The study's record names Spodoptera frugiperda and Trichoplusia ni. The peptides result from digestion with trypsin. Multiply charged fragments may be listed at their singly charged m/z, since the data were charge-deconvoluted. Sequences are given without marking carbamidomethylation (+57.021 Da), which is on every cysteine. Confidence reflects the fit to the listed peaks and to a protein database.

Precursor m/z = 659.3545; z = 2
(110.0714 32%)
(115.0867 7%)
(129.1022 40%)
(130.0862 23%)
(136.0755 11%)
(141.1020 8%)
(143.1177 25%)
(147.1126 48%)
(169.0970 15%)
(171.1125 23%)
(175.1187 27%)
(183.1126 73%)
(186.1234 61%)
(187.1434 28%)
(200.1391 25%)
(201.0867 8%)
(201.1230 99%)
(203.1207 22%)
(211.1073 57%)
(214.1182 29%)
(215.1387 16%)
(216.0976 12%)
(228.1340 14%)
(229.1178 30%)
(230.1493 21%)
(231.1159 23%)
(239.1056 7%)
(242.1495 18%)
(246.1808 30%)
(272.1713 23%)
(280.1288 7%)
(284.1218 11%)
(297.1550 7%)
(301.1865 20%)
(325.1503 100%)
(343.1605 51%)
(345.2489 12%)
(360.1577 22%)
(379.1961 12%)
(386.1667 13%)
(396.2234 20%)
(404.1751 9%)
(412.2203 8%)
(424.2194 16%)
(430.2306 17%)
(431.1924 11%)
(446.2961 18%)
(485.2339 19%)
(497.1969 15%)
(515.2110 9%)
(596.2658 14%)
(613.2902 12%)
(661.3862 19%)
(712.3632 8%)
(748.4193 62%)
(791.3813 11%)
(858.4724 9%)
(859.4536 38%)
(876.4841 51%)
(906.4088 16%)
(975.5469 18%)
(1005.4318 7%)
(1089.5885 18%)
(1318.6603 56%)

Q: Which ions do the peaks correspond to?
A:
- y1 +K, 147.1126
- y2 +V, 246.1808
- y3 +V, 345.2489
- y4 +T, 446.2961
- y6 +SQ, 661.3862
- y7 +S, 748.4193
- y8 +Q, 876.4841
- y9 +V, 975.5469
- y10 +N, 1089.5885
- b2 +EV, 229.1178
- b3 +N, 343.1605
- y1-H2O, 129.1022
- y1-NH3, 130.0862
- y8-H2O, 858.4724
- y8-NH3, 859.4536
- y8-NH3²⁺, 430.2306
- b2-H2O, 211.1073
- b3-H2O, 325.1503
- b4-H2O, 424.2194
- a2, 201.1230
- int. VN-CO, 186.1234
- int. VQ-CO, 200.1391
- int. VN, 214.1182
- int. QS, 216.0976
- int. VQ, 228.1340
- int. SSQT, 404.1751

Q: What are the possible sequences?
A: EVNVQSSQTVVK
Confidence: very high

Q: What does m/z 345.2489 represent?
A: The signal at m/z 345.2489 corresponds to y3, namely the last 3 residues (VVK), charge 1+.

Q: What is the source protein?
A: Mitochondrial ornithine transporter 1 (LOC118263812, A0A9R0CWR1, Spodoptera frugiperda), residues 145 to 156 (other genes whose proteins hold it: 1).

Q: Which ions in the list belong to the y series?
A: y1, y2, y3, y4, y6, y7, y8, y9 and y10.

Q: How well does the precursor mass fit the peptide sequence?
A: The calculated m/z equals 659.3541; accordingly, the error equals +0.6 ppm.